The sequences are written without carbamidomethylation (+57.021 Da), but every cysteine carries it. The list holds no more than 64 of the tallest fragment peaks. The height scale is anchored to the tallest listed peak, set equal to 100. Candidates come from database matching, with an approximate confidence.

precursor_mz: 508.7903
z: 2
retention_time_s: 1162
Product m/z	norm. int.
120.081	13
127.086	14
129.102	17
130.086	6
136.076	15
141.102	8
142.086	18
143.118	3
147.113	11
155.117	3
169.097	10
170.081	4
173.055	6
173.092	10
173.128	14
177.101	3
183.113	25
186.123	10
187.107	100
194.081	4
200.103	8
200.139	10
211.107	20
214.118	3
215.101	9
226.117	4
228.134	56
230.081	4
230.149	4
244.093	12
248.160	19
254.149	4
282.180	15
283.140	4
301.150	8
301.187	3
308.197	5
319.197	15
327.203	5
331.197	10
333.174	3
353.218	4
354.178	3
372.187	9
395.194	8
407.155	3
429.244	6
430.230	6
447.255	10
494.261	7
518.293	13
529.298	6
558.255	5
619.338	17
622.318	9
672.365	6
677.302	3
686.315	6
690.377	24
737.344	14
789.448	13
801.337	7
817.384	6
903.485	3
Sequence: LNVATAQATK (prob. 99%)
Formula: C43H77N13O15
Precursor error: -0.2 ppm
Share of listed intensity explained: 40%
Cleavages seen: 9 of 9
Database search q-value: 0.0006
Source protein: DUF4394 domain-containing protein (PROFUN_00346, A0A2P6NY77)
Organism: Planoprotostelium fungivorum
Neutral mass: 1015.566 Da
Residues whose order the peaks leave open: none
Peak assignments: 129.102 (y1-H2O) | 130.086 (y1-NH3) | 147.113 (y1) | 200.139 (a2) | 211.107 (b2-NH3) | 228.134 (b2) | 230.149 (y2-H2O) | 248.160 (y2) | 283.140 (internal-TAQ-H2O) | 301.150 (internal-TAQ) | 301.187 (y3-H2O) | 319.197 (y3) | 327.203 (b3) | 372.187 (internal-ATAQ) | 429.244 (y4-H2O) | 430.230 (y4-NH3) | 447.255 (y4) | 518.293 (y5) | 619.338 (y6) | 672.365 (y7-H2O) | 690.377 (y7) | 789.448 (y8) | 903.485 (y9)

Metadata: Organisms in this study: Lodderomyces parapsilosis and Planoprotostelium fungivorum. Conditions of this sample: material: amoeba trophozoite cytoplasmic granules; medium: 2 mM phosphate buffer with Candida parapsilosis as food; extract: 2% acetic acid extract of membrane pellet, 10 kDa concentrated. Proteins were proteolysed with trypsin. Spectrometer: Q Exactive HF.